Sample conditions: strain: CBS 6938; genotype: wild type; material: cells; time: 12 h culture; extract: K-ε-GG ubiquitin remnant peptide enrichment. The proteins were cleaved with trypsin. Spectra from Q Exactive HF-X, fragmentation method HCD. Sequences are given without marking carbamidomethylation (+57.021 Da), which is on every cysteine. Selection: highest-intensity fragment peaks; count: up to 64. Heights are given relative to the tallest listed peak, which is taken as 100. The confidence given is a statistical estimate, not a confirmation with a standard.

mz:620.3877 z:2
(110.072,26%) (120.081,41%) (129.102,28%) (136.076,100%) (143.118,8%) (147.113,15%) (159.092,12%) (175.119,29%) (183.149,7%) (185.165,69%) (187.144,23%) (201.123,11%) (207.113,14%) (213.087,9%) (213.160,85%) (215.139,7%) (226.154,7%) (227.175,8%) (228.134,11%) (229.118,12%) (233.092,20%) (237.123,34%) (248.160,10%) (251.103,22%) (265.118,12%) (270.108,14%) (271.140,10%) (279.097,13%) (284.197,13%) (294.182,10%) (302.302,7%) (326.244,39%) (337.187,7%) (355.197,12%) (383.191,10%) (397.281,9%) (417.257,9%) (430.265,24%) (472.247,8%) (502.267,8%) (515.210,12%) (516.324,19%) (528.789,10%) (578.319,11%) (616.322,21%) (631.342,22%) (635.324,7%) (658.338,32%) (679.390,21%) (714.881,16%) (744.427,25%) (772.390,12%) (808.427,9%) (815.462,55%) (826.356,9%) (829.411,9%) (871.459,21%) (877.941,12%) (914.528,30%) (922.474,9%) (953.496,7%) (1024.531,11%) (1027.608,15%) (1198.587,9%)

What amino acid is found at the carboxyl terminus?
Residue: lysine (K).

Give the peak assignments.
y_1 at 147.11, y_4 at 430.27, y_6 at 631.34, y_7 at 744.43, y_8 at 815.46, y_9 at 914.53, y_10 at 1027.61, b_2 at 213.16, b_3 at 326.24, y_1-18 at 129.10, a_2 at 185.17, int(LVA) at 284.20, int(LLVA) at 397.28

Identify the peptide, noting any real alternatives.
VLLVAISNPSVK
ID confidence: confident

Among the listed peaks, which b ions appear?
b2 and b3.

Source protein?
RNA-binding protein SART3 (RRM superfamily) (A0A0F7SEW3), residues 801 to 812.